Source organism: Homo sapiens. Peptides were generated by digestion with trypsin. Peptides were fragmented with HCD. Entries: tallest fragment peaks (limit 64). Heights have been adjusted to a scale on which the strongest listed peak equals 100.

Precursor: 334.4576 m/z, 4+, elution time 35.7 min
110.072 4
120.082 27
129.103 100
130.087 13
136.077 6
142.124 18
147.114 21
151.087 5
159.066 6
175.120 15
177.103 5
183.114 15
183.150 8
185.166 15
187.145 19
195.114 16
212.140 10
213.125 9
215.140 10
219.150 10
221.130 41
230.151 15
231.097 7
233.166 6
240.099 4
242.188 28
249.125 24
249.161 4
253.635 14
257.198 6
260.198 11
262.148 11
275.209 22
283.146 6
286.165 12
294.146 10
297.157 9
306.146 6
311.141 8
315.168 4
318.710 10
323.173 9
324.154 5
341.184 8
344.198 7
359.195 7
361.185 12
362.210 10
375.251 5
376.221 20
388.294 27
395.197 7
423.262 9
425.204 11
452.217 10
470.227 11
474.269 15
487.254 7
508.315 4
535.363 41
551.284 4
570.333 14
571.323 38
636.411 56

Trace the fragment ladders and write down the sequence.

Neutral mass 1333.801 Da (precursor m/z 334.4576, 4+).

The y series is read from the C-terminus and starts from water plus a proton (19.018):
y1 147.114: +128.096 = K
y2 275.209: +128.095 = K
y3 388.294: +113.085 = L/I
y4 535.363: +147.069 = F
y5 636.411: +101.048 = T
What remains between the final y ion and the whole peptide (MH+)? 698.40 = an unresolved gap

In the b series, reading runs from the N-terminus and begins at a proton (1.007):
b2 230.151: +229.144 = a gap (could be K + T, in either order)
b3 359.195: +129.044 = E
b4 487.254: +128.059 = Q

Between the cleavages of b 487.254 and y 636.411, by the precursor mass: 212.15 = a gap (could be L/I + V, in either order)

These steps get as far as <gap 229.144>EQ<gap 212.15>TFLKK, leaving the gaps open. Any L could be I.

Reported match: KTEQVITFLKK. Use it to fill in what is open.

The gap of 229.144 is KT, calculated 229.143.
The gap of 212.15 is VI, calculated 212.152.
The whole peptide comes to 1333.797 Da, against 1333.801 measured.

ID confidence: high, 99%
Annotated peaks:
ion	m/z
y1	147.114
y2	275.209
y3	388.294
y4	535.363
y5	636.411
y5(2+)	318.710
y6(2+)	375.251
b2	230.151
b3	359.195
b4	487.254
b8(2+)	474.269
y1-18	129.103
y1-17	130.087
y2-18	257.198
b2-18	212.140
b2-17	213.125
b3-18	341.184
b4-17	470.227
internal ITF-18	344.198
internal ITF	362.210
F immonium	120.082